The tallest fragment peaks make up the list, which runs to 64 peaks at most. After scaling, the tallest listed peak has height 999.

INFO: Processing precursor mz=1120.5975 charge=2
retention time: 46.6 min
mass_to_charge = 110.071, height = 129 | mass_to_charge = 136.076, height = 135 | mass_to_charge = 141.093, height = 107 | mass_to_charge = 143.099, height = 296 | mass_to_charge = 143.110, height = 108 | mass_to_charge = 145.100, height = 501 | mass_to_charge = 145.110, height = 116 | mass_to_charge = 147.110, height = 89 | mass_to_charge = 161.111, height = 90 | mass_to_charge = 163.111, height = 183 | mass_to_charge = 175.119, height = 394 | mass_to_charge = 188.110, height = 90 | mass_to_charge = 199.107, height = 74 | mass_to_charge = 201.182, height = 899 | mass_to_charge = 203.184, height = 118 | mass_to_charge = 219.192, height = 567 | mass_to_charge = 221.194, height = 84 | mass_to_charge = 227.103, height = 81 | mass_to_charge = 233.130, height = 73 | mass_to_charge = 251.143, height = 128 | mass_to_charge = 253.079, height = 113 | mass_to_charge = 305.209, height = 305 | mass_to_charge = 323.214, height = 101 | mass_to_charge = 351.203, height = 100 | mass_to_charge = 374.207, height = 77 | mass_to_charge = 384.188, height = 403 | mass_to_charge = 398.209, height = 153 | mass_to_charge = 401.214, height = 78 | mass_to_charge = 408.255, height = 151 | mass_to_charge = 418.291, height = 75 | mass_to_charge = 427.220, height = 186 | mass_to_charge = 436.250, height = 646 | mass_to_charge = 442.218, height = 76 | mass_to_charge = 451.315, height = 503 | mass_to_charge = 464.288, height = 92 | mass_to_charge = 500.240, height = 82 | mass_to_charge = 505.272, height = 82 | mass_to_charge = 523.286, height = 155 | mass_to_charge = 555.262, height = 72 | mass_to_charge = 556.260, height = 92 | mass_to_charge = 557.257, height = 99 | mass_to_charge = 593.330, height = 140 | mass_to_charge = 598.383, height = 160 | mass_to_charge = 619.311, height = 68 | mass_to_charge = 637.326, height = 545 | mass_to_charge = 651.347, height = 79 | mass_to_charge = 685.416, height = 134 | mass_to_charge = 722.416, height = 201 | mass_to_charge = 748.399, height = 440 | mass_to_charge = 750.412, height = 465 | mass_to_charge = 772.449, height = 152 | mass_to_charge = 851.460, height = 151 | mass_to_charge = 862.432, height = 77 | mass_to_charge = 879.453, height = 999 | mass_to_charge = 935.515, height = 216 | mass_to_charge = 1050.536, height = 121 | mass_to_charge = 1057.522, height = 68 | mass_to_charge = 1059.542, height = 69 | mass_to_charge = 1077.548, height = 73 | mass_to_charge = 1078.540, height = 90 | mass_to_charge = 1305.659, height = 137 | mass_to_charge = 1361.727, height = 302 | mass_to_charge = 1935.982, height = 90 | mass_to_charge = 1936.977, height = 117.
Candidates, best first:
1. [iTRAQ8plex]-MSNLEPTIDYSSFK[iTRAQ8plex] - very strong
PTMs: an iTRAQ 8-plex tag on the N-terminus and an iTRAQ 8-plex tag on K14
Monoisotopic mass: 2239.1656 Da
Error: +6.6 ppm
Explained intensity: 48%
Backbone bonds with an ion: 12 of 13
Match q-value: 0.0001
Precursor neutral mass: 2239.180 Da
Specificity: one end was not made by the enzyme
Residues the ladder does not order: P6-T7
Assignments:
136.076	imm(Y)
199.107	int PT
227.103	int EP
305.209	tag ion
408.255	a1
427.220	int PTID
436.250	b1
451.315	y1
505.272	b2-H2O
523.286	b2
598.383	y2
619.311	b3-H2O
637.326	b3
685.416	y3
722.416	a4
750.412	b4
772.449	y4
851.460	a5
862.432	b5-NH3
879.453	b5
935.515	y5
1050.536	y6
1059.542	b7-H2O
1077.548	b7
1305.659	b9
1361.727	y9

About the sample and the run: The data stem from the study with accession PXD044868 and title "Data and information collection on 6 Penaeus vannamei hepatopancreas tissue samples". The biological material was derived from Penaeus vannamei. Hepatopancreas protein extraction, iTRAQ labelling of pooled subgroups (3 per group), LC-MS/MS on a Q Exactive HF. Sample conditions: material: hepatopancreas; treatment: white spot syndrome virus infection; time: 12 h post infection. Digestion protease: trypsin. Measurements were performed with Q Exactive HF as the instrument.